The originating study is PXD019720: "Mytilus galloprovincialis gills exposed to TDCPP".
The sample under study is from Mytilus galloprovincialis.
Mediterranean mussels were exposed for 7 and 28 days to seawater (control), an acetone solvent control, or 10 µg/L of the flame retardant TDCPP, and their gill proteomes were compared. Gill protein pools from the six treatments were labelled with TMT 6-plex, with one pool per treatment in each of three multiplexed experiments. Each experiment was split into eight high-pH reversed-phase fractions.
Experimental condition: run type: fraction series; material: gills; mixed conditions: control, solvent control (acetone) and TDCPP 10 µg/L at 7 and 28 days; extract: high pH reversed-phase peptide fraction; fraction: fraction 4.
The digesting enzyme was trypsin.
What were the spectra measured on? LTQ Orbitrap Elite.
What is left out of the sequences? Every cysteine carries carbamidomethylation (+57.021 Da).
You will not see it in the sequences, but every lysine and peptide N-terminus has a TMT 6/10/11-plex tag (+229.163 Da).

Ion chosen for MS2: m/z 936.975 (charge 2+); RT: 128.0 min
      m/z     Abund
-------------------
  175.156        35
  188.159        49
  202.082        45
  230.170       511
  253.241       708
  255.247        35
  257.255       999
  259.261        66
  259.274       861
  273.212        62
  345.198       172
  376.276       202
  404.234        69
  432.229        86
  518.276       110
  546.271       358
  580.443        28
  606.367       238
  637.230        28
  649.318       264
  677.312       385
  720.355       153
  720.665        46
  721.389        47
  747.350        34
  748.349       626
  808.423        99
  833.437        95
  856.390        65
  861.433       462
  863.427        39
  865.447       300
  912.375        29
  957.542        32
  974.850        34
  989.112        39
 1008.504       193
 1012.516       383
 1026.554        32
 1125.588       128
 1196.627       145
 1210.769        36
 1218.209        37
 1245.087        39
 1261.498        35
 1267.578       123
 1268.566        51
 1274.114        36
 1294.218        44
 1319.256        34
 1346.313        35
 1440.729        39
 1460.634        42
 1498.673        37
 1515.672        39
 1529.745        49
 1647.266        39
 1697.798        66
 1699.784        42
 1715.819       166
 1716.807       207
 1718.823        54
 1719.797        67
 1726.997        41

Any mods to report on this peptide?
None to report.

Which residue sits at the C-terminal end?
K = lysine.

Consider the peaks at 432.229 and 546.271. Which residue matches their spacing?
The distance between the peaks is 114.042, which fits the residue mass of asparagine (N), 114.043.

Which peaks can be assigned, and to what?
376.28: y1 | 606.37: y3 | 721.39: y4 | 808.42: y5 | 865.45: y6 | 1012.52: y7 | 1125.59: y8 | 1196.63: y9 | 345.20: b1 | 432.23: b2 | 546.27: b3 | 677.31: b4 | 748.35: b5 | 861.43: b6 | 1008.50: b7 | 1267.58: b10 | 404.23: a2 | 518.28: a3 | 649.32: a4 | 720.36: a5 | 833.44: a6 | 202.08: internal-SN | 230.17: intact tag

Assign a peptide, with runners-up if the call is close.
DSNMALFGSDTEK
Match probability: 0.99

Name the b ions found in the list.
b1, b2, b3, b4, b5, b6, b7 and b10.

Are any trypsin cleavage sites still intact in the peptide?
Missed cleavages: none.